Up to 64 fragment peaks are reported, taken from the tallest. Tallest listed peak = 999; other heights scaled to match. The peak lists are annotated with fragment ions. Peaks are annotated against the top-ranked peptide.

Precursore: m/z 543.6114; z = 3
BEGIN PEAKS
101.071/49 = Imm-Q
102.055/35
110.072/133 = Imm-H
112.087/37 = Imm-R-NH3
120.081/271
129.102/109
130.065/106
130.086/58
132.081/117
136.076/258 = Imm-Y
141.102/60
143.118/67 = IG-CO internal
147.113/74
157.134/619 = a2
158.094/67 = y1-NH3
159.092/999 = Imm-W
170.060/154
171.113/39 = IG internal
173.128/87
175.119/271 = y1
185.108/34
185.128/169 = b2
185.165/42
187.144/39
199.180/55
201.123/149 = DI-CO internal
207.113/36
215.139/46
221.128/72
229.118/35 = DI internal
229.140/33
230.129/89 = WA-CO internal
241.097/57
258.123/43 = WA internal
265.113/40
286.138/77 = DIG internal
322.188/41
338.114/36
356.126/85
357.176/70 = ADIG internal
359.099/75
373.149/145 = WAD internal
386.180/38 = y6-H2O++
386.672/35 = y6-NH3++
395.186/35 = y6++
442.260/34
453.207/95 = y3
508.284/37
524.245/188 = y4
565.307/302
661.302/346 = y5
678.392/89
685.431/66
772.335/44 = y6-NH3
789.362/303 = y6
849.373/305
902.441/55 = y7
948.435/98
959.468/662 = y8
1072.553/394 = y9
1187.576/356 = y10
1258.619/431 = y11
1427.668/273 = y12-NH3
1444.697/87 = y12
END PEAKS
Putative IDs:
1) ALWADIGIQHAYDR [firm]
Share of listed intensity explained: 71%
Bond coverage: 11 of 13
Taxon: Danio rerio
Precursor neutral mass: 1627.812 Da
Residues the ladder does not order: A1-L2, Y12-D13

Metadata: The biological source of the sample is Danio rerio. Proteins were subjected to digestion with trypsin. The data come from Q Exactive. Multiply charged fragments may be listed at their singly charged m/z, since the data were charge-deconvoluted.